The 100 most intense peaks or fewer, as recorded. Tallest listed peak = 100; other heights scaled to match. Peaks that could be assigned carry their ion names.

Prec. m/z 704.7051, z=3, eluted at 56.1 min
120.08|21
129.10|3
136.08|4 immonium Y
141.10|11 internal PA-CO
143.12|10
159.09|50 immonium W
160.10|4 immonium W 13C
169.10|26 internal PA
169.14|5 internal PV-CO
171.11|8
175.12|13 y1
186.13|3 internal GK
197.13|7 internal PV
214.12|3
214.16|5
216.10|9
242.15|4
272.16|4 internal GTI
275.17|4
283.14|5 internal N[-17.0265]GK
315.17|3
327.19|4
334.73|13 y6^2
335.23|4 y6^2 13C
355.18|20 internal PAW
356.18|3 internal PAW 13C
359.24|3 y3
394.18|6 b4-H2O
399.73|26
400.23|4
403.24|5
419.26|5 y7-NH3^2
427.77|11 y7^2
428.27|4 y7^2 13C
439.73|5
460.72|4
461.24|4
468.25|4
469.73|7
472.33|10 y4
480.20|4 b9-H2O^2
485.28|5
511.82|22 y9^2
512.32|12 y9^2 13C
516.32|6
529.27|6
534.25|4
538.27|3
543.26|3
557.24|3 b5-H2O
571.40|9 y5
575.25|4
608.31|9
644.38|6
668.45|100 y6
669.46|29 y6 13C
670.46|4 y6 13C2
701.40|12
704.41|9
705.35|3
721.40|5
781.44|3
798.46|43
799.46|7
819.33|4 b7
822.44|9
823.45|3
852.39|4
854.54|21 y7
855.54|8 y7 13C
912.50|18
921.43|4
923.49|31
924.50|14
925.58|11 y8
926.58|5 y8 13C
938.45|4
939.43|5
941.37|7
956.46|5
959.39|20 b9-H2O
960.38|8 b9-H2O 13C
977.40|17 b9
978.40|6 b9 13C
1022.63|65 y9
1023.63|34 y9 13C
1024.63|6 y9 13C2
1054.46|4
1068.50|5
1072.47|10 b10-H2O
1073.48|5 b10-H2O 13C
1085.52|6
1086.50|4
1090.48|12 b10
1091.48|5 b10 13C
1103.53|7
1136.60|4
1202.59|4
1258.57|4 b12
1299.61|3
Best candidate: EN[-17.0265]GKYEDGTIPAWPVIIAR
Chance of being right: 70%

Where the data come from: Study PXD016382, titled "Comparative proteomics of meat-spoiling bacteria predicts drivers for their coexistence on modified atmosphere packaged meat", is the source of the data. Recorded for this sample: material: bacterial cells; medium: meat simulation medium; time: exponential growth phase. The peptides come from proteins digested with trypsin. Instrument: Q Exactive HF-X; fragmentation: HCD.